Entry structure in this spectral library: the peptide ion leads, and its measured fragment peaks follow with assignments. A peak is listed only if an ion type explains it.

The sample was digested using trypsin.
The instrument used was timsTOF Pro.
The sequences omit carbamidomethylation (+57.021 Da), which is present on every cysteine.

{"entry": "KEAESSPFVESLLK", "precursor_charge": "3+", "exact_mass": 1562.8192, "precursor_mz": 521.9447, "data": [[1173.546,13.3,"b11-H2O"],[932.545,26.2,"y8"],[835.493,28.3,"y7"],[688.418,13.6,"y6"],[632.285,51.4,"b6"],[615.255,32.9,"b6-NH3"],[614.276,100.0,"b6-H2O"],[604.293,7.7,"a6"],[589.361,69.9,"y5"],[545.259,22.7,"b5"],[527.252,19.6,"b5-H2O"],[466.779,21.3,"y8²⁺"],[460.318,67.1,"y4"],[329.177,22.7,"b3"]]}
Chance of being right: 0.99